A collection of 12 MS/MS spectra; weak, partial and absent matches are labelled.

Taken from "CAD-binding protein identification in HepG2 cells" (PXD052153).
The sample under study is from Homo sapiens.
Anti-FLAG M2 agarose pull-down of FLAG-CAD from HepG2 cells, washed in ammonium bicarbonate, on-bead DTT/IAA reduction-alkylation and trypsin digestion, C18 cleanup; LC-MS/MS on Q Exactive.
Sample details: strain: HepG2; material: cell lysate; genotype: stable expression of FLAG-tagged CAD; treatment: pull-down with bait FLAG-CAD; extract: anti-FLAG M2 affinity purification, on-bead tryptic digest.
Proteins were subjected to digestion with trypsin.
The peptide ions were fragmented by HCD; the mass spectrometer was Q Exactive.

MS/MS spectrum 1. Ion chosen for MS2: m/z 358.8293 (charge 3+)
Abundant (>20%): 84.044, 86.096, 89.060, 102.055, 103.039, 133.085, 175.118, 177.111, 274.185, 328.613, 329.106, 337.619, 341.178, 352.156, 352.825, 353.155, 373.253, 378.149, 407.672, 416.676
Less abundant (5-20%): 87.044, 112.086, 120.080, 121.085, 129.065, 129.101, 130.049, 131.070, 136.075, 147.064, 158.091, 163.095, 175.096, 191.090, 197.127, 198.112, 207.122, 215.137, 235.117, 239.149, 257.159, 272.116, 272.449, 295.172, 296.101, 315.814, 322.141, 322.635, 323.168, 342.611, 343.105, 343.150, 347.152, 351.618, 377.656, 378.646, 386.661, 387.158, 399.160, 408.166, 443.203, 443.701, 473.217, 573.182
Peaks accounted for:
precursor-NH3³⁺: 353.16
imm L/I: 86.10
y2: 274.19
y1: 175.12
precursor-H2O³⁺: 352.83
y6²⁺: 416.68
imm E-H2O: 84.04
a1: 102.06
y6-H2O²⁺: 407.67
y3: 373.25
y5²⁺: 352.16
imm Y: 136.08
y6-NH3²⁺: 408.17
y5-H2O²⁺: 343.15
a2: 215.14
y2-NH3: 257.16
y7²⁺: 473.22
y1-NH3: 158.09
y7³⁺: 315.81
int. IEYE(+37.95): 573.18
imm R-NH3: 112.09
What it could be: {"EIEYEVVR with a calcium ion in place of two protons (+37.947 Da) (unlocalised)": "very likely"}

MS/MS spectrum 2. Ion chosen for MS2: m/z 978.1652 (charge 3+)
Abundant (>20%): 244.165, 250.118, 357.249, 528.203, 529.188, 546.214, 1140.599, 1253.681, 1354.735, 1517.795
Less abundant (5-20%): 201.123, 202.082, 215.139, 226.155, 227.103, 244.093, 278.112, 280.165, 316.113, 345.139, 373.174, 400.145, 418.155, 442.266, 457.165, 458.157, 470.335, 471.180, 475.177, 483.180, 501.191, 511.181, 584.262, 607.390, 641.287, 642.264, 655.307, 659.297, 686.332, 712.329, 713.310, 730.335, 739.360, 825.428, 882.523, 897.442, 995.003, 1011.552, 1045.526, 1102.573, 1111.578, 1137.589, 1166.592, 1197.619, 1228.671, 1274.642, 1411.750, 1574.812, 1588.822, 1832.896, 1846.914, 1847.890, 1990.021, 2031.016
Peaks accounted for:
y2: 244.17
b6: 546.21
b6-H2O: 528.20
y11: 1354.74
y9: 1140.60
y12: 1517.80
y10: 1253.68
y3: 357.25
b5: 475.18
b5-H2O: 457.17
y18²⁺: 1045.53
b7: 659.30
y15: 1832.90
b4-H2O: 400.15
y13: 1588.82
y20²⁺: 1137.59
y2-H2O: 226.16
y8: 1011.55
int. DGA: 244.09
b2: 202.08
int. TGVD: 373.17
int. DEA: 316.11
y7: 882.52
y5: 607.39
b4: 418.16
int. LT: 215.14
y17²⁺: 995.00
b8: 730.34
b8-H2O: 712.33
y4: 470.34
int. TDGA: 345.14
b7-H2O: 641.29
What it could be: {"(+57.02)-SGTDGAIALTGVDEAYTLEEFQHLLPK": "likely"}

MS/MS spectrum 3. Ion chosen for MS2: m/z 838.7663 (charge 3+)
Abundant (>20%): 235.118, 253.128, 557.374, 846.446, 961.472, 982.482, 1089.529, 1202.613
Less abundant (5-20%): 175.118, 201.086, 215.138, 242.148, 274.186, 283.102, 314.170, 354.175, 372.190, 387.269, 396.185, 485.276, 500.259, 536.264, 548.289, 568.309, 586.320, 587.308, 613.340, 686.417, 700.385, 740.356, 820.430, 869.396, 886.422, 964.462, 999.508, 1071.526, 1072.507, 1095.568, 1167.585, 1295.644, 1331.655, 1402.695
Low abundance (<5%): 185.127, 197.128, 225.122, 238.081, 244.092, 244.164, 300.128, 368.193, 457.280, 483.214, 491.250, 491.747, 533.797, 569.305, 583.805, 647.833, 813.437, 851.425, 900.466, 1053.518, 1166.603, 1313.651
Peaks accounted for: -
What it could be: unknown

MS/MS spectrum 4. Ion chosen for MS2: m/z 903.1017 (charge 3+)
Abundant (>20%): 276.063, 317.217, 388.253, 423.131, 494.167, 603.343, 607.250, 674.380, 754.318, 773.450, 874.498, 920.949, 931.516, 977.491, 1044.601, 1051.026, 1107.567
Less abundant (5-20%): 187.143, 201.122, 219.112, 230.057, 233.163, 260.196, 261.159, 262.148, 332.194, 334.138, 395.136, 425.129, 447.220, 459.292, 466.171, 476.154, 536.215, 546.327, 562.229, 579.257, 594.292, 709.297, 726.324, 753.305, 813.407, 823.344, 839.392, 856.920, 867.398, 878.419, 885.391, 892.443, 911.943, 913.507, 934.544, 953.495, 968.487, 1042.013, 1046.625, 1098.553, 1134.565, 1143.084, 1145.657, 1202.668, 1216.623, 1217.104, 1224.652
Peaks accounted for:
y11: 931.52
b3: 423.13
y21²⁺: 920.95
y8: 674.38
b2: 276.06
y23²⁺: 1051.03
b4: 494.17
y22²⁺: 977.49
y7: 603.34
y24²⁺: 1107.57
b5: 607.25
y9: 773.45
y3: 317.22
b6: 754.32
y10: 874.50
y4: 388.25
y12: 1044.60
int. DFA: 334.14
y25²⁺: 1143.08
y14: 1202.67
int. FAL: 332.19
y20²⁺: 892.44
y21-H2O²⁺: 911.94
a3: 395.14
int. DFAL: 447.22
y26²⁺: 1216.62
y19²⁺: 856.92
y11-H2O: 913.51
a5: 579.26
y23-H2O²⁺: 1042.01
y5: 459.29
y22-H2O²⁺: 968.49
b7: 867.40
y13: 1145.66
int. LF: 261.16
int. FA: 219.11
y6: 546.33
y24-H2O²⁺: 1098.55
y25-NH3²⁺: 1134.57
int. TV: 201.12
y2: 260.20
int. LF-CO: 233.16
a4: 466.17
b4-H2O: 476.15
y18²⁺: 813.41
a6: 726.32
What it could be: {"C(+57.02)DFALFLGASSENAGTLGTVAGSAAGLK with a sodium ion in place of a proton (+21.982 Da); the site is not settled": "very likely"}
Organism: Homo sapiens

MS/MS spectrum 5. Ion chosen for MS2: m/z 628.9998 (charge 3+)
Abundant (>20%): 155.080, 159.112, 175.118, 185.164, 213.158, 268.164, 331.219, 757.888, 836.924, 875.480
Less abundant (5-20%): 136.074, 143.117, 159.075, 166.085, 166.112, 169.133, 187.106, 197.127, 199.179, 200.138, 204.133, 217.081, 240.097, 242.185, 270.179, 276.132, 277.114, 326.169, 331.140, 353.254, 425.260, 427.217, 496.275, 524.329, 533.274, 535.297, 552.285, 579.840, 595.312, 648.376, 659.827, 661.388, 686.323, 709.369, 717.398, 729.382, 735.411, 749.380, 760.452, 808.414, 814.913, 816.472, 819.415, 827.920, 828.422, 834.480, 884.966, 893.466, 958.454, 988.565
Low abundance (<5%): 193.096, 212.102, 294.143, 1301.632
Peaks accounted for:
y14²⁺: 836.92
a2: 185.16
y12²⁺: 757.89
y2: 331.22
b2: 213.16
y1: 175.12
y6-H2O: 828.42
y13²⁺: 808.41
y15²⁺: 893.47
int. PV-CO: 169.13
y14-H2O²⁺: 827.92
y10²⁺: 659.83
int. PV: 197.13
y11²⁺: 709.37
a3: 242.19
int. PVE: 326.17
y12-NH3²⁺: 749.38
y7-NH3: 958.45
y9²⁺: 595.31
y2²⁺: 166.11
int. TPVE: 427.22
b3: 270.18
int. GT: 159.08
y10-NH3: 1301.63
What it could be: {"VLGTPVETIELTE(+57.02)DRR": "long shot", "VLGTPVETIE(+57.02)LTEDRR": "long shot", "VLGTPVETIELTED(+57.02)RR": "long shot"}
The doubt is over which residue is modified.

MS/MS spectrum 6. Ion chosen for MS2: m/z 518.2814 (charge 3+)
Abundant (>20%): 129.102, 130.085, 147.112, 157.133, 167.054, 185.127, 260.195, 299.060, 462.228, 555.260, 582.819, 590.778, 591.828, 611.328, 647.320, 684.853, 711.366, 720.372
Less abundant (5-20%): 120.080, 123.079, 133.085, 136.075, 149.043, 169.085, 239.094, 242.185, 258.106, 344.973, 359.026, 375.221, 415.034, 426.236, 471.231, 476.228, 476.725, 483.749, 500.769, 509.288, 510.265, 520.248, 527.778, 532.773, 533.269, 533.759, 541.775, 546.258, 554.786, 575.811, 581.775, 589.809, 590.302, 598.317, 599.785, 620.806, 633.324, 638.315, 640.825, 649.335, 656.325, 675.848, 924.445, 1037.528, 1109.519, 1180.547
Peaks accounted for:
y1: 147.11
y2: 260.20
a2: 157.13
y1-H2O: 129.10
y13²⁺: 720.37
b2: 185.13
y1-NH3: 130.09
y12²⁺: 684.85
y13-H2O²⁺: 711.37
y10-H2O²⁺: 582.82
y12-H2O²⁺: 675.85
imm F: 120.08
y11²⁺: 649.34
y2-H2O: 242.19
y9-H2O²⁺: 509.29
y11-NH3²⁺: 640.83
int. AAD: 258.11
What it could be: {"LAADFSVPLIIDIK plus a calcium ion in place of two protons (+37.947 Da), site not determined": "toss-up"}

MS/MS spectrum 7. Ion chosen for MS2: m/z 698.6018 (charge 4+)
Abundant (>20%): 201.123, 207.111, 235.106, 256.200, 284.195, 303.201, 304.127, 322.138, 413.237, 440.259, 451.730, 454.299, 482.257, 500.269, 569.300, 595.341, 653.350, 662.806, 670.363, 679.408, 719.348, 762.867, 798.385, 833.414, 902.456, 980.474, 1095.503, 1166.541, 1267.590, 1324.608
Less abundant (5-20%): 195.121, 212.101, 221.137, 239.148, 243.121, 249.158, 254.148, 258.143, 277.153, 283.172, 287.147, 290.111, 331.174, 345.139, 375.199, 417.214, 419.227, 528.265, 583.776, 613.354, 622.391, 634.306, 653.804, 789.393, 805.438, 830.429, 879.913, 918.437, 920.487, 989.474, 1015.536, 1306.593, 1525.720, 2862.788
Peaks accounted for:
b6: 670.36
a2: 256.20
y7: 833.41
y12: 1324.61
y9: 1095.50
y8: 980.47
b4-H2O: 482.26
b2: 284.20
b5-H2O: 595.34
b3: 413.24
y10: 1166.54
b8-H2O: 902.46
y12²⁺: 662.81
y4: 440.26
b4: 500.27
y14²⁺: 762.87
int. YA: 235.11
y11: 1267.59
int. SL: 201.12
int. YAS: 322.14
int. YAS-H2O: 304.13
int. YA-CO: 207.11
y13²⁺: 719.35
y15²⁺: 798.39
y5: 569.30
y3: 303.20
y12-H2O²⁺: 653.80
int. LY-CO: 249.16
b9-H2O: 1015.54
y16²⁺: 879.91
y7²⁺: 417.21
b5: 613.35
y12-H2O: 1306.59
int. SLG: 258.14
int. GTAD: 345.14
y11²⁺: 634.31
int. LY: 277.15
y10²⁺: 583.78
What it could be: {"(+57.02)-LLESLGYSLYASLGTADFYTEHGVK": "likely"}

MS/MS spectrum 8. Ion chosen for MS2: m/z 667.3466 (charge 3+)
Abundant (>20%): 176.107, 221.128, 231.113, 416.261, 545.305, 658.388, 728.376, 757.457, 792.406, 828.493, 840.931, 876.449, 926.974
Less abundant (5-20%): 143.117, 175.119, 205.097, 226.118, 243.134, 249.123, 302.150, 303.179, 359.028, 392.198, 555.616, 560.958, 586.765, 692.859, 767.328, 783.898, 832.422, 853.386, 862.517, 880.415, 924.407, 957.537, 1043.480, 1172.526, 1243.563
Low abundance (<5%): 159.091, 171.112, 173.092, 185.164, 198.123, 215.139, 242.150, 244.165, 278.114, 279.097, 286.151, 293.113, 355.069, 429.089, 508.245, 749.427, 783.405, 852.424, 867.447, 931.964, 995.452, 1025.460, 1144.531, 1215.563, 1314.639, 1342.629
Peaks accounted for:
y14²⁺: 840.93
y5: 658.39
y15²⁺: 876.45
b2-H2O: 231.11
y4: 545.31
a2: 221.13
y7: 828.49
y16²⁺: 926.97
y3: 416.26
y6: 757.46
y12²⁺: 728.38
y13²⁺: 792.41
y1: 175.12
b3-H2O: 302.15
y14³⁺: 560.96
b2: 249.12
b10: 1172.53
b11: 1243.56
y8: 957.54
int. PQ: 226.12
b8: 880.42
y2: 303.18
b9: 1043.48
b7: 767.33
int. AV-CO: 143.12
y11²⁺: 692.86
y13-NH3²⁺: 783.90
y14-NH3²⁺: 832.42
int. LE: 243.13
int. IQ: 242.15
int. YE: 293.11
int. PQ-CO: 198.12
a10: 1144.53
int. LE-CO: 215.14
y2-NH3: 286.15
b12: 1342.63
a11: 1215.56
a8: 852.42
a12: 1314.64
int. AV: 171.11
int. TA: 173.09
y15-H2O²⁺: 867.45
y13-H2O²⁺: 783.41
What it could be: {"FTAPQAELYEAVLEIQR with a sodium ion in place of a proton (+21.982 Da) (unlocalised)": "very likely"}
Organism: Homo sapiens

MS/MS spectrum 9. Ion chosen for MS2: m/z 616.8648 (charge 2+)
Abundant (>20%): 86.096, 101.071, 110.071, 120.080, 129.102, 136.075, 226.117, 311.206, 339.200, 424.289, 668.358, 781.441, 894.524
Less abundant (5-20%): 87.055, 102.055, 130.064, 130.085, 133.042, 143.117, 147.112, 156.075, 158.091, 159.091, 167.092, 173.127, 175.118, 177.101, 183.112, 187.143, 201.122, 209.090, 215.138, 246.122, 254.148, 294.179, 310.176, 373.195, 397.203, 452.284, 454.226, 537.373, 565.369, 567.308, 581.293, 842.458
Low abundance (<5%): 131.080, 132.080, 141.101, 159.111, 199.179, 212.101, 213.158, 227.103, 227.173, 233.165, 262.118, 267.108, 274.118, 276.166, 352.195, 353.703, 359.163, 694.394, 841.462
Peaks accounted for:
imm L/I: 86.10
a3: 311.21
a4: 424.29
imm Y: 136.08
y7: 781.44
b2: 226.12
y8: 894.52
y6: 668.36
b3: 339.20
y1-H2O: 129.10
y4: 454.23
y1: 147.11
int. LT-CO: 187.14
b4: 452.28
b2-NH3: 209.09
y5: 567.31
y1-NH3: 130.09
a5: 537.37
y2: 310.18
b5: 565.37
int. LT: 215.14
y3: 397.20
int. IL-CO: 199.18
int. IL: 227.17
What it could be: {"KN(-17.03)ILLTIGSYK": "toss-up"}

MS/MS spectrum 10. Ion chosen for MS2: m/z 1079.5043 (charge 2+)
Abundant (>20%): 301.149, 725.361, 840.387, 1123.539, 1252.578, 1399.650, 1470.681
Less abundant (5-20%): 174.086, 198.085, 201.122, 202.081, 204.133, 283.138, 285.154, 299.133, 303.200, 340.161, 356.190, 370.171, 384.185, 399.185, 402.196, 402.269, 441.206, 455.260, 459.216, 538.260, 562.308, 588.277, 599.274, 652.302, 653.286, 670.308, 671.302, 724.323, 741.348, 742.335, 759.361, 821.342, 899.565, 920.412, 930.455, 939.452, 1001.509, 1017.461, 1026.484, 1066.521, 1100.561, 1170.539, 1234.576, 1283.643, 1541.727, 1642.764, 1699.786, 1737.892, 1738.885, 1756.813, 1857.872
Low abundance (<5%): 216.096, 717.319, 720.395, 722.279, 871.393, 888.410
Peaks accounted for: -
What it could be: unassigned

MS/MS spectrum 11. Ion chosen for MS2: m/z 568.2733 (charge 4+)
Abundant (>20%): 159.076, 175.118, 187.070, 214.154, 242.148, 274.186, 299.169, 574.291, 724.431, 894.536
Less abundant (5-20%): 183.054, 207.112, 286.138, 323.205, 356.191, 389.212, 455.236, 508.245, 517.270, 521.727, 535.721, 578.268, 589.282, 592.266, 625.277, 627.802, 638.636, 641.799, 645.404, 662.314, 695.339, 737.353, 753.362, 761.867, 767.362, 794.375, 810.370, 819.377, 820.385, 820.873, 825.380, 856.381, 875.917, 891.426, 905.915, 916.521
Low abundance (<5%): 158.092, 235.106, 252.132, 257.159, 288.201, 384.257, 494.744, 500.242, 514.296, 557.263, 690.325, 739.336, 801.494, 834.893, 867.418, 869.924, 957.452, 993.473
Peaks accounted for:
y2: 274.19
y5: 574.29
b2: 187.07
a2: 159.08
y1: 175.12
y7: 794.38
y3: 389.21
b3: 286.14
y8: 891.43
y15²⁺: 819.38
y4: 517.27
y6: 737.35
y16²⁺: 875.92
y15-H2O²⁺: 810.37
y4-NH3: 500.24
y2-NH3: 257.16
int. PPG: 252.13
y5-NH3: 557.26
y1-NH3: 158.09
y17²⁺: 957.45
y9²⁺: 494.74
What it could be: {"GEVAYIDGQVLVPPGYGQDVR, carrying a calcium ion in place of two protons (+37.947 Da) at an undetermined site": "very likely"}
Organism: Homo sapiens

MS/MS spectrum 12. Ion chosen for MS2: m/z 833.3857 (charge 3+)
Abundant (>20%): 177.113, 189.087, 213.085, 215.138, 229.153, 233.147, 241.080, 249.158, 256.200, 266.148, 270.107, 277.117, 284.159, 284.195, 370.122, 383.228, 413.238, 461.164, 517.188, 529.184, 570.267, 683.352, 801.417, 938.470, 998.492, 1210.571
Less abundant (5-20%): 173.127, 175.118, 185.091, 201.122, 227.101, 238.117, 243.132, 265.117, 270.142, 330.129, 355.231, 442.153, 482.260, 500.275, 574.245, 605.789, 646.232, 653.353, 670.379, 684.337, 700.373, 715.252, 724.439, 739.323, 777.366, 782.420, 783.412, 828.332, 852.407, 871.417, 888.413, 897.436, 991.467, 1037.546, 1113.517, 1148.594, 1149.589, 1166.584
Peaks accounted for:
y10: 1210.57
b3: 370.12
y5: 683.35
y4: 570.27
b4: 517.19
a2: 213.09
y8: 998.49
b2: 241.08
y6: 782.42
y17²⁺: 991.47
y10²⁺: 605.79
int. EEA: 330.13
b6-H2O: 715.25
y9: 1113.52
b7-H2O: 828.33
y1: 175.12
b5: 646.23
What it could be: {"Q(-17.03)EEFESIEEALPDTDVLYMTR": "likely"}